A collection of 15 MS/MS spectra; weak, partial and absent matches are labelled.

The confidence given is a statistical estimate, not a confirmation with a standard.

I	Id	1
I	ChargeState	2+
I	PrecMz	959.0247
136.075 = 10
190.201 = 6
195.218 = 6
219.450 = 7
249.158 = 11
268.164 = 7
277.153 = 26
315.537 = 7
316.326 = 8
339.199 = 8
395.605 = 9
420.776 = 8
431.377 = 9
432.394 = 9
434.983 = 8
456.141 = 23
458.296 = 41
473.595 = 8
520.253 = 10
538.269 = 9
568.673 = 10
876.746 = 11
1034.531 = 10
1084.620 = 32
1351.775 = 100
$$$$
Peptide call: YLMGTPGIVALDLDPTLK, probability 0.60
Measured neutral mass: 1916.035 Da
Fragment annotation: {"458.296": "y4", "1084.620": "y10", "1351.775": "y13", "277.153": "b2", "249.158": "a2", "268.164": "internal PGI", "136.075": "imm. Y"}

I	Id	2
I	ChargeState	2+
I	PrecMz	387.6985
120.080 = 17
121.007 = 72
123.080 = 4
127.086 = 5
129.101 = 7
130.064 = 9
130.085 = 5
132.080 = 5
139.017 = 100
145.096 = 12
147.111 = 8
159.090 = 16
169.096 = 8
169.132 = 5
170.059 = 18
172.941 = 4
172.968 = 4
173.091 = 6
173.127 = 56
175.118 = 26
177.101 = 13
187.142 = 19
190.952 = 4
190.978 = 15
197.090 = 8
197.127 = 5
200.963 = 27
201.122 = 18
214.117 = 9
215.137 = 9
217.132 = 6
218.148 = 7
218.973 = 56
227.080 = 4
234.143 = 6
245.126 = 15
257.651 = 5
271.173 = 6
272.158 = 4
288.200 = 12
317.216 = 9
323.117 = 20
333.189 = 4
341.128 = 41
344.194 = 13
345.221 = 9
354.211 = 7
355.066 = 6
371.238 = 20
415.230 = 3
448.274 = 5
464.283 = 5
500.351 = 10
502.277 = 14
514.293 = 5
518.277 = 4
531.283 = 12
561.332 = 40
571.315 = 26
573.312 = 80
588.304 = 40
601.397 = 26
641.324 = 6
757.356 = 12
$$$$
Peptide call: WGGEGLR, probability 0.90
Share of listed intensity explained: 12%; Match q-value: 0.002; Measured neutral mass: 773.382 Da
Fragment annotation: {"175.118": "y1", "288.200": "y2", "345.221": "y3", "531.283": "y5", "588.304": "y6", "271.173": "y2-17", "159.090": "imm. W"}

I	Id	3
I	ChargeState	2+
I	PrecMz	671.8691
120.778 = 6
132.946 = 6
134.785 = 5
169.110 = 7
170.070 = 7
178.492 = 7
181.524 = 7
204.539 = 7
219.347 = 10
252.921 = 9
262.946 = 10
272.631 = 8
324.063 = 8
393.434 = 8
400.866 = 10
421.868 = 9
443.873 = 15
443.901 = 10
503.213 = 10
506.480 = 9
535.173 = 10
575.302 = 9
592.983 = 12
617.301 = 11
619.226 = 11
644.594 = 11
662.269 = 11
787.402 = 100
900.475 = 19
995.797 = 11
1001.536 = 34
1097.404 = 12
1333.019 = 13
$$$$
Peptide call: EVITLAVQQGER, probability 0.90
Share of listed intensity explained: 38%; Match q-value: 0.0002; Measured neutral mass: 1341.724 Da
Fragment annotation: {"617.301": "y5", "787.402": "y7", "900.475": "y8", "1001.536": "y9"}

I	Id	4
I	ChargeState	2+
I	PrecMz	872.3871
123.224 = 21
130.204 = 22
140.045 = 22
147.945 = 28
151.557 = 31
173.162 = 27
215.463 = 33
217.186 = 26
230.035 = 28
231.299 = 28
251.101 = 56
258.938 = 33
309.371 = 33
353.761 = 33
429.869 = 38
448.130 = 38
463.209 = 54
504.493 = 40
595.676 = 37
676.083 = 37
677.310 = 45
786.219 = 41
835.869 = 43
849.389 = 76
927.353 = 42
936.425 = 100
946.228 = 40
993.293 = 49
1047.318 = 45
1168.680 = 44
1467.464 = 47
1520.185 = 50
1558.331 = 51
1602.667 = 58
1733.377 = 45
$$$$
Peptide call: DYNGSSALSTAESENAK, probability 0.60
Measured neutral mass: 1742.760 Da
Fragment annotation: {"677.310": "y6", "849.389": "y8", "936.425": "y9", "251.101": "a2"}

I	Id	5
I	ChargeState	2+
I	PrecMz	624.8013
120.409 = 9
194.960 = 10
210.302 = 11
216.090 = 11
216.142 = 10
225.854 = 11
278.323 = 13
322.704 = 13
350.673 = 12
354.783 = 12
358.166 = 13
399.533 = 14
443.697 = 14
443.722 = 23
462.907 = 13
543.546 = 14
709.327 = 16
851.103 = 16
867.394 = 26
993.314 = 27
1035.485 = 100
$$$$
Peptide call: VNPASAGAQYDR, probability 0.90
Share of listed intensity explained: 37%; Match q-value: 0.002; Measured neutral mass: 1247.588 Da
Fragment annotation: {"709.327": "y6", "867.394": "y8", "1035.485": "y10"}

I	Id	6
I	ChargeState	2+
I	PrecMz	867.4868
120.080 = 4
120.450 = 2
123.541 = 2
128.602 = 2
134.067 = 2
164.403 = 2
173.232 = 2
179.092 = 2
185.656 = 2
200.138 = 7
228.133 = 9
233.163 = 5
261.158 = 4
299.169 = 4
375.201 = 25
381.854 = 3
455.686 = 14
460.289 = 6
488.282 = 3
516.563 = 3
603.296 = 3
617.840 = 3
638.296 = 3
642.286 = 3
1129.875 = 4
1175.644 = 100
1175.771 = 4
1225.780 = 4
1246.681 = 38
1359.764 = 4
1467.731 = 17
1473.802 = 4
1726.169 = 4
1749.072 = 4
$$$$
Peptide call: FLNIAPLTLLSSTSEK, probability 0.90
Share of listed intensity explained: 73%; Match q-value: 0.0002; Measured neutral mass: 1732.959 Da
Fragment annotation: {"638.296": "y6", "1175.644": "y11", "1246.681": "y12", "1359.764": "y13", "1473.802": "y14", "261.158": "b2", "375.201": "b3", "488.282": "b4", "233.163": "a2", "460.289": "a4", "200.138": "internal LN-28", "228.133": "internal LN", "299.169": "internal NIA", "120.080": "imm. F"}

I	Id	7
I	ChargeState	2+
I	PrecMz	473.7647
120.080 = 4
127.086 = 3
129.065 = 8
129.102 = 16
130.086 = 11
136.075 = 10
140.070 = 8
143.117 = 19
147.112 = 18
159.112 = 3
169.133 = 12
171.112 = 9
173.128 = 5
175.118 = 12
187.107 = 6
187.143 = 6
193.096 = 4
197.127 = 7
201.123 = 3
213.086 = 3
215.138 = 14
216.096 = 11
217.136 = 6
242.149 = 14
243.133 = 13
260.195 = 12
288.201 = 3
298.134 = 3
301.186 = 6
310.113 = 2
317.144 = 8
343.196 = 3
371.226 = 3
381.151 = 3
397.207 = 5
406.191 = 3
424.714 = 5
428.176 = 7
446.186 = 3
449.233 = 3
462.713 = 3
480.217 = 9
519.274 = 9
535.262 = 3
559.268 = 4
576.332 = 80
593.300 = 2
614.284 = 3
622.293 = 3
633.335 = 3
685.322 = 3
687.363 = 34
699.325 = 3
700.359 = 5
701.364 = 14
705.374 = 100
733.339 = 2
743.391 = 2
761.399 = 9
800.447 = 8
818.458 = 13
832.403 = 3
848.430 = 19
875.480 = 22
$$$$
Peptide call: AGLETSQIK, probability 0.99
Share of listed intensity explained: 65%; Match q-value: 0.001; Measured neutral mass: 945.515 Da
Fragment annotation: {"147.112": "y1", "260.195": "y2", "576.332": "y5", "705.374": "y6", "818.458": "y7", "875.480": "y8", "129.065": "b2", "242.149": "b3", "559.268": "b6", "129.102": "y1-18", "130.086": "y1-17", "371.226": "y3-17", "687.363": "y6-18", "800.447": "y7-18", "143.117": "internal GL-28", "171.112": "internal GL", "215.138": "internal LE-28", "216.096": "internal SQ", "243.133": "internal LE", "317.144": "internal TSQ", "446.186": "internal ETSQ"}

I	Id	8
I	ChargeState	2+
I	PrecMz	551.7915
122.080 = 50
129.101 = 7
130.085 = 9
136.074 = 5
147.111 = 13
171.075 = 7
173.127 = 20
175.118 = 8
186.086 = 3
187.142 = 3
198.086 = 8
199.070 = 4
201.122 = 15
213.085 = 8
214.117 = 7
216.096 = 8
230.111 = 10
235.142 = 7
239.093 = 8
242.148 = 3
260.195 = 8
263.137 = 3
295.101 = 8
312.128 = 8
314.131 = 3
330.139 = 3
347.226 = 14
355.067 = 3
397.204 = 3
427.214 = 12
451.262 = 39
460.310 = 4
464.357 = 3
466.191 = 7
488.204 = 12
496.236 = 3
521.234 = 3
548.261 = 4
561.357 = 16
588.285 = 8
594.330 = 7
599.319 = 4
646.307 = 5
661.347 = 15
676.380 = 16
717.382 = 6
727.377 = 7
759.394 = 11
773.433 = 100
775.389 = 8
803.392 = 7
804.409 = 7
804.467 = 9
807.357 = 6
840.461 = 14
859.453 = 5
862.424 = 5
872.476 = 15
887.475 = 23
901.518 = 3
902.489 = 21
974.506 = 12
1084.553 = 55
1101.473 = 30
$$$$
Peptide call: QSNPDTLSLK, probability 0.99
Share of listed intensity explained: 35%; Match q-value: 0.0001; Taxon: Arabidopsis thaliana; Measured neutral mass: 1101.568 Da
Fragment annotation: {"147.111": "y1", "260.195": "y2", "347.226": "y3", "460.310": "y4", "561.357": "y5", "676.380": "y6", "773.433": "y7", "887.475": "y8", "974.506": "y9", "216.096": "b2", "330.139": "b3", "129.101": "y1-18", "130.085": "y1-17", "198.086": "b2-18", "199.070": "b2-17", "312.128": "b3-18", "314.131": "internal PDT", "427.214": "internal PDTL"}

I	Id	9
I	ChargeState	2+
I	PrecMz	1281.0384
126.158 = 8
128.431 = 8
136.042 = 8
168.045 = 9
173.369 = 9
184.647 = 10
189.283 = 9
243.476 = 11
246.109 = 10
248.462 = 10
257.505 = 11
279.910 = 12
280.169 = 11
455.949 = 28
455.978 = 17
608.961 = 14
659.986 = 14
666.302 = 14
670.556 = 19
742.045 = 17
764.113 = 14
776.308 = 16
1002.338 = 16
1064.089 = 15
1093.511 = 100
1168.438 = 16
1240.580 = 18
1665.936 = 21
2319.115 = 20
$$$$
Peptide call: MTLEDDADEDWFPEEPFEAFK, probability 0.60
Measured neutral mass: 2560.062 Da
Fragment annotation: {"1093.511": "y9", "1240.580": "y10", "776.308": "b7"}

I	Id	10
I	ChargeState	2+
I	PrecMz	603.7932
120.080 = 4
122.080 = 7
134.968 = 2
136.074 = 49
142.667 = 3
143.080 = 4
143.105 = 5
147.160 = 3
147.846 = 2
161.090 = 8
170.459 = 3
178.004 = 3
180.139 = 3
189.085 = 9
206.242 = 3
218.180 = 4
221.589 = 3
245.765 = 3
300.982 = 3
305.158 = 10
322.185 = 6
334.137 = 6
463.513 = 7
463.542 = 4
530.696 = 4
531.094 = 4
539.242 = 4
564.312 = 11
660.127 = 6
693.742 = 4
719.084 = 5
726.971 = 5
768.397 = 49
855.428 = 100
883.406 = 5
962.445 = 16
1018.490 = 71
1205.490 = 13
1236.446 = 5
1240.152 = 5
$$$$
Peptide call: STYSGFELFR, probability 0.99
Share of listed intensity explained: 70%; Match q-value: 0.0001; Measured neutral mass: 1205.572 Da
Fragment annotation: {"322.185": "y2", "564.312": "y4", "768.397": "y6", "855.428": "y7", "1018.490": "y8", "189.085": "b2", "305.158": "y2-17", "334.137": "b3-18", "161.090": "a2", "120.080": "imm. F", "136.074": "imm. Y"}

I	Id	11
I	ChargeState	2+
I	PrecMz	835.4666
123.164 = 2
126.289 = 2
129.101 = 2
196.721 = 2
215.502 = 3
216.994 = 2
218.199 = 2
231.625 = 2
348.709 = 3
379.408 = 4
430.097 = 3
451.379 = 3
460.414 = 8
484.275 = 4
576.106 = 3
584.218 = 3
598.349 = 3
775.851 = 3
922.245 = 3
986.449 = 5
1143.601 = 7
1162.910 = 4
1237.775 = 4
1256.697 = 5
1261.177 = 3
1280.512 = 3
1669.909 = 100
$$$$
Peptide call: KADVIAAANTAADVALR, probability 0.60
Measured neutral mass: 1668.919 Da
Fragment annotation: {"1143.601": "y12", "1256.697": "y13", "598.349": "b6"}

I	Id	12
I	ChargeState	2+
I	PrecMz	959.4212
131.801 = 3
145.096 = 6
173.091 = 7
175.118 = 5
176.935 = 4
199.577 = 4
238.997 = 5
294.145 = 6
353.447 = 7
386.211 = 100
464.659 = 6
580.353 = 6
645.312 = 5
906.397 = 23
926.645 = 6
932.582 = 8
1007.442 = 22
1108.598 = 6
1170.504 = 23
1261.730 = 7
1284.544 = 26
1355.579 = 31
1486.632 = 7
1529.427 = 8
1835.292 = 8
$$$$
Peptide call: TAENFANYTGDQGYPGGR, probability 0.90
Share of listed intensity explained: 71%; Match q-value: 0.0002; Measured neutral mass: 1916.828 Da
Fragment annotation: {"175.118": "y1", "386.211": "y4", "906.397": "y9", "1007.442": "y10", "1170.504": "y11", "1284.544": "y12", "1355.579": "y13", "173.091": "b2", "145.096": "a2"}

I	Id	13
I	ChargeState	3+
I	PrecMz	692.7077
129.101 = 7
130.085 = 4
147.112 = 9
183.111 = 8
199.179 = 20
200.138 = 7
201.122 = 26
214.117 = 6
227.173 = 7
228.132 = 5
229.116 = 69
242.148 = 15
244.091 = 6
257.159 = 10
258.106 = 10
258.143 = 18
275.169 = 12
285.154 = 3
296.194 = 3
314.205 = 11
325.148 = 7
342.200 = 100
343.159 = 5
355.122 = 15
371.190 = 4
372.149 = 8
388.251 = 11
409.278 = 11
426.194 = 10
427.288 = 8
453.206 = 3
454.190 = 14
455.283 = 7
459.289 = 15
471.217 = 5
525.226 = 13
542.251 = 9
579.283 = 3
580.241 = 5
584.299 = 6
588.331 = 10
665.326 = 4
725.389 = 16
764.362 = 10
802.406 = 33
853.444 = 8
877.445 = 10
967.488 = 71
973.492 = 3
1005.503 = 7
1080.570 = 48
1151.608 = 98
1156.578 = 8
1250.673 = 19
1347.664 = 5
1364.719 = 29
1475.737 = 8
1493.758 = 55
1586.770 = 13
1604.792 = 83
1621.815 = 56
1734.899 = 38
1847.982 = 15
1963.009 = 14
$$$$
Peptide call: IDLIQENVAINQHEAIQK, probability 0.99
Share of listed intensity explained: 87%; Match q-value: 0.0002; Measured neutral mass: 2075.101 Da
Fragment annotation: {"147.112": "y1", "275.169": "y2", "388.251": "y3", "459.289": "y4", "588.331": "y5", "725.389": "y6", "853.444": "y7", "967.488": "y8", "1080.570": "y9", "1151.608": "y10", "1250.673": "y11", "1364.719": "y12", "1493.758": "y13", "1621.815": "y14", "1734.899": "y15", "1847.982": "y16", "1963.009": "y17", "229.116": "b2", "342.200": "b3", "455.283": "b4", "129.101": "y1-18", "130.085": "y1-17", "257.159": "y2-18", "258.143": "y2-17", "1475.737": "y13-18", "1604.792": "y14-17", "802.406": "y14-18^2", "973.492": "y17-17^2", "201.122": "a2", "314.205": "a3", "427.288": "a4", "199.179": "internal LI-28", "200.138": "internal IN-28", "214.117": "internal NV", "227.173": "internal LI", "228.132": "internal IN", "242.148": "internal IQ", "244.091": "internal EN", "258.106": "internal QE", "285.154": "internal NVA", "325.148": "internal ENV-18", "343.159": "internal ENV", "371.190": "internal IQE", "372.149": "internal QEN", "471.217": "internal QENV"}

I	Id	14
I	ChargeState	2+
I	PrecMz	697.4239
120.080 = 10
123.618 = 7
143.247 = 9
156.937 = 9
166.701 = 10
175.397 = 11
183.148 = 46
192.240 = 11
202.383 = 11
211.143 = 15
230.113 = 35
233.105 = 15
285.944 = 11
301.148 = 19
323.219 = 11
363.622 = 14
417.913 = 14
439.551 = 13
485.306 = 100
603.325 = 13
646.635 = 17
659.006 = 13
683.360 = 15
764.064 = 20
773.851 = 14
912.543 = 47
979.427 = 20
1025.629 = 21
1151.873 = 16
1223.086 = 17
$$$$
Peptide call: GTPILGSALVPQLK, probability 0.60
Measured neutral mass: 1392.833 Da
Fragment annotation: {"485.306": "y4", "912.543": "y9", "1025.629": "y10"}

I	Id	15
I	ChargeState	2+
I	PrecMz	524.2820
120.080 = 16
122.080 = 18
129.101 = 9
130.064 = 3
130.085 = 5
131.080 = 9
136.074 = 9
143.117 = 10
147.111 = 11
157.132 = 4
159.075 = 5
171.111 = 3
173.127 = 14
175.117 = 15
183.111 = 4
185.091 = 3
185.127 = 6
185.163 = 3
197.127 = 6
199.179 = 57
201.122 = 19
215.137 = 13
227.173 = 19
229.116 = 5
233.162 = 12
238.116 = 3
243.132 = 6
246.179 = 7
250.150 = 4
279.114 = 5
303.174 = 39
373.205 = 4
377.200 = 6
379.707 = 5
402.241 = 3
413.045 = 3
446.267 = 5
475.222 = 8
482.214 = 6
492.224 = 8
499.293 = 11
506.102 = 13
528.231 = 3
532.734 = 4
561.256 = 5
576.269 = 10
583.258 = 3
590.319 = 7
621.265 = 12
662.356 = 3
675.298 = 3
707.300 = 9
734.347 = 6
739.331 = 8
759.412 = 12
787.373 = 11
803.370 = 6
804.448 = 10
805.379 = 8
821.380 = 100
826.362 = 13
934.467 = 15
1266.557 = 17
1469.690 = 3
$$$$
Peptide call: LLSLEDTEK, probability 0.99
Share of listed intensity explained: 37%; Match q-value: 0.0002; Measured neutral mass: 1046.549 Da
Fragment annotation: {"147.111": "y1", "377.200": "y3", "492.224": "y4", "621.265": "y5", "734.347": "y6", "821.380": "y7", "934.467": "y8", "227.173": "b2", "129.101": "y1-18", "130.085": "y1-17", "803.370": "y7-18", "199.179": "a2"}

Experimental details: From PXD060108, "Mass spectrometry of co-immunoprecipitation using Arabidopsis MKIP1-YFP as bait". Taxonomy: Arabidopsis thaliana. The sample was digested using trypsin. Recorded on Q Exactive. Note that fragments of known charge are reported as if singly charged.